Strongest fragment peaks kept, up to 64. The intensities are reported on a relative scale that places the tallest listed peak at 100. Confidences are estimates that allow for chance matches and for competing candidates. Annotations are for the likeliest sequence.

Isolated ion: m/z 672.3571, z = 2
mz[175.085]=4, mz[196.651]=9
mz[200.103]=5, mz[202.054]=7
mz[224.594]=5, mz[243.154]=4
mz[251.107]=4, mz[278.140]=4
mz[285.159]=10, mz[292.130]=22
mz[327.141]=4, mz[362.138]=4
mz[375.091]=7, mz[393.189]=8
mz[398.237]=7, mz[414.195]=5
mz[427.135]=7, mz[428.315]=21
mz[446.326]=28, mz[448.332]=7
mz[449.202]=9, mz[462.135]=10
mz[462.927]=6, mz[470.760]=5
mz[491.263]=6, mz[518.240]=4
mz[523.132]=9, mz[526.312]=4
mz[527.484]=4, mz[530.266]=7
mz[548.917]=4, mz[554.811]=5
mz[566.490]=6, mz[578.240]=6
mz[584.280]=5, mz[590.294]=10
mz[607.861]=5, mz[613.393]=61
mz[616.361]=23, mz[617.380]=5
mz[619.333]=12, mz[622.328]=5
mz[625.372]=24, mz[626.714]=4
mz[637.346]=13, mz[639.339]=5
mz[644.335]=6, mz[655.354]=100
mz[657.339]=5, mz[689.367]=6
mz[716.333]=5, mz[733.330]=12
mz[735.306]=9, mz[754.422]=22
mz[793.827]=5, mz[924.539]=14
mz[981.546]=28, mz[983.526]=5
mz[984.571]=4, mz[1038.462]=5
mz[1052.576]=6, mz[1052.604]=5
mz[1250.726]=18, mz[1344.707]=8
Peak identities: y7 655.354 | y11 981.546 | y8 754.422 | b3 292.130 | y10 924.539 | b7 590.294 | b8 689.367 | y12 1052.576 | int GAA 200.103
Possible identities:
1) YGAAGGLVPGGP(ox)GVR	very weak
2) YGAAGGLVP(ox)GGPGVR	very weak
The doubt is over which residue is modified.
Observed mass: 1342.700 Da

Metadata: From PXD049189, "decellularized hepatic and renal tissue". The sample was sourced from Mus musculus. For digestion, trypsin was used. Instrument = impact II.